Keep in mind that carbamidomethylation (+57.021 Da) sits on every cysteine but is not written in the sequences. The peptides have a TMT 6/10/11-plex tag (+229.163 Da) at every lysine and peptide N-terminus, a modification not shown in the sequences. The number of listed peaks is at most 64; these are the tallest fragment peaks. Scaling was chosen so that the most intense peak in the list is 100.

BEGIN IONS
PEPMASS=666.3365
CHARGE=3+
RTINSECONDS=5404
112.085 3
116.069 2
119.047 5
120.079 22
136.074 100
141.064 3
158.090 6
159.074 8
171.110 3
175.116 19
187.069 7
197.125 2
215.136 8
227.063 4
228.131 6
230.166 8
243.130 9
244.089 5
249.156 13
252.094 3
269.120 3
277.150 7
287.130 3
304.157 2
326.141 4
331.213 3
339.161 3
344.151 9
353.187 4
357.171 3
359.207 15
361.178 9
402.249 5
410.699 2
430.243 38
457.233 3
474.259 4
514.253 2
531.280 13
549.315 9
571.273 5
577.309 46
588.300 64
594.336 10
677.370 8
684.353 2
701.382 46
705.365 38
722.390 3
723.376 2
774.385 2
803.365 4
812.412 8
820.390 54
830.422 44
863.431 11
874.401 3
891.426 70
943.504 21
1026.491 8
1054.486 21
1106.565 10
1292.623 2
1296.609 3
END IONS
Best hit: EAFQN[Deamidated]AYLELGGLGER, very strong
Chemical formula: C86[13C]4H138N21[15N]O29
Precursor error: -11.4 ppm
Backbone bonds with an ion: 15 of 15
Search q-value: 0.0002
Protein match: Sodium/potassium-transporting ATPase subunit alpha-3 (Atp1a3, Q6PIC6)
Precursor neutral mass: 1995.988 Da
Residues the ladder does not order: none
What each peak is: immonium R-NH3 (112.085); immonium F (120.079); immonium Y (136.074); y1-NH3 (158.090); internal-N[Deamidated]A-CO (159.074); internal-LG (171.110); y1 (175.116); internal-N[Deamidated]A (187.069); internal-LE-CO (215.136); internal-LGG (228.131); whole tag (230.166); internal-LE (243.130); internal-QN[Deamidated] (244.089); internal-YL-CO (249.156); internal-YL (277.150); y2-NH3 (287.130); y2 (304.157); a1 (331.213); y3-NH3 (344.151); internal-ELGG (357.171); b1 (359.207); y3 (361.178); a2 (402.249); b2 (430.243); y4-NH3 (457.233); y4 (474.259); y5-NH3 (514.253); y5 (531.280); a3 (549.315); y6-NH3 (571.273); b3 (577.309); y6 (588.300); a4 (677.370); y7-NH3 (684.353); y7 (701.382); b4 (705.365); b5-NH3 (803.365); y8-H2O (812.412); b5 (820.390); y8 (830.422); a6 (863.431); b6-NH3 (874.401); b6 (891.426); y9 (943.504); a7 (1026.491); b7 (1054.486); y10 (1106.565); y12 (1292.623); b9 (1296.609)

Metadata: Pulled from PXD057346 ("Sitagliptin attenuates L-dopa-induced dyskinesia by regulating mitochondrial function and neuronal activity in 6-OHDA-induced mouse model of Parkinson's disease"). The sample comes from Mus musculus. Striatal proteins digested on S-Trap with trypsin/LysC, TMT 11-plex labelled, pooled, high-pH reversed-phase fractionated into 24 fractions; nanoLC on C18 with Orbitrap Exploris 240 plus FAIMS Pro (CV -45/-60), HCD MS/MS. Conditions of this sample: run type: fraction series; material: striatum; mixed conditions: vehicle + L-dopa and sitagliptin + L-dopa; fraction: fraction 01. Protein cleavage by trypsin. Precursors were fragmented using HCD; instrument: Orbitrap Exploris 240.